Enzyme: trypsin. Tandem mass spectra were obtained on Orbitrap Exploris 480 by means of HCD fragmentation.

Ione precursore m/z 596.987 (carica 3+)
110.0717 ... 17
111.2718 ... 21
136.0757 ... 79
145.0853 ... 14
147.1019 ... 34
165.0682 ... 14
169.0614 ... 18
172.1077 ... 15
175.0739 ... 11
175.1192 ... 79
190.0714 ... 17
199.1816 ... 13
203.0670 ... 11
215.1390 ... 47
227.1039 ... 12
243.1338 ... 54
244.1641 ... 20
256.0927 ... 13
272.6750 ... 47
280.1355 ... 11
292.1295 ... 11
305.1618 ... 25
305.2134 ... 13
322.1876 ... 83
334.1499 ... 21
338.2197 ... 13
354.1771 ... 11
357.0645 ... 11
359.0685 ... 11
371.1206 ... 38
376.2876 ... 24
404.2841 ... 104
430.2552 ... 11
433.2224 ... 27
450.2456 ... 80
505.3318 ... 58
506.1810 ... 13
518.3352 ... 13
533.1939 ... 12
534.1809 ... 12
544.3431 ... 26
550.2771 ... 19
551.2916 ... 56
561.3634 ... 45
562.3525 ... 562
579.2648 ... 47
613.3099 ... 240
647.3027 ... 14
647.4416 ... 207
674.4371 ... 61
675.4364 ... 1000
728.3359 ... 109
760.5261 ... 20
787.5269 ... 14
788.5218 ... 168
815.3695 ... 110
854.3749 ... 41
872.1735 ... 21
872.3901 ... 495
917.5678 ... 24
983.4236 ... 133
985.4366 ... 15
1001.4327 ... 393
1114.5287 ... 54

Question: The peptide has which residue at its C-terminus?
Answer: R, arginine.

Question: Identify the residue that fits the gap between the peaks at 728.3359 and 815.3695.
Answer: Spacing 87.0336 -> serine (S), residue mass 87.0320.

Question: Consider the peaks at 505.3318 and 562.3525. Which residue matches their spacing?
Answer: Delta = 57.0207; match: glycine (G) (residue mass 57.0215).

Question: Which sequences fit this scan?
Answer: [TMTpro]-VTGLIEGSDYQFR (confident)

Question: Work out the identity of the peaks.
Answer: Imm-Y (136.0757) | internal SD-CO (175.0739) | y1+ (175.1192) | internal SD (203.0670) | internal IE-CO (215.1390) | internal IE (243.1338) | internal YQ (292.1295) | y2-NH3+ (305.1618) | intact tag (305.2134) | y2+ (322.1876) | a1+ (376.2876) | b1+ (404.2841) | y3-NH3+ (433.2224) | y3+ (450.2456) | b2+ (505.3318) | b3-H2O+ (544.3431) | b3+ (562.3525) | y4+ (613.3099) | a4+ (647.4416) | b4+ (675.4364) | y5+ (728.3359) | a5+ (760.5261) | b5+ (788.5218) | y6+ (815.3695) | y7-H2O+ (854.3749) | y7+ (872.3901) | b6+ (917.5678) | y8-H2O+ (983.4236) | y8+ (1001.4327)